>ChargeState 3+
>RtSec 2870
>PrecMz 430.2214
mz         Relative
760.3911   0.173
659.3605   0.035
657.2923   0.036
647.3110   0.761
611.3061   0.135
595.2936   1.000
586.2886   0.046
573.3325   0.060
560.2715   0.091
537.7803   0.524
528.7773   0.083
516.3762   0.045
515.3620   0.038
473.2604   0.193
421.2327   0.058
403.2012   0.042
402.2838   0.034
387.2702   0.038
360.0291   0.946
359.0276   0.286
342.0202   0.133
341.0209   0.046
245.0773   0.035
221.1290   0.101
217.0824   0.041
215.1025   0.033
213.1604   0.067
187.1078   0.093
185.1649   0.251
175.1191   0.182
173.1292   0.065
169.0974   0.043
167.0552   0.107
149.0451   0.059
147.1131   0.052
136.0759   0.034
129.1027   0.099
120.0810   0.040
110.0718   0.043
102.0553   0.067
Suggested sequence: VDESERGEVLR
Assignment confidence: 99%
Chemical formula: C52H89N17O21; Calculated monoisotopic mass: 1287.6419 Da; Matched intensity: 38%; Bonds covered: 6 of 10; From protein: Mitochondrial inner membrane i-AAA protease supercomplex subunit MGR3 (MGR3, Q04472); Position in protein: 194-204; Organism: Saccharomyces cerevisiae; Measured neutral mass: 1287.642 Da
Peak assignments: y10++ = 595.2936; y9++ = 537.7803; y8++ = 473.2604; y1 = 175.1191; a2 = 187.1078; y9-H2O++ = 528.7773; Imm-E = 102.0553; y5 = 573.3325; y7-NH3++ = 421.2327; y10-H2O++ = 586.2886; y3 = 387.2702; b2 = 215.1025

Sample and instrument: The sample comes from Saccharomyces cerevisiae. The sample: material: mitochondria. Enzyme used for proteolysis: trypsin. Measurements were performed with Orbitrap Exploris 480 as the instrument.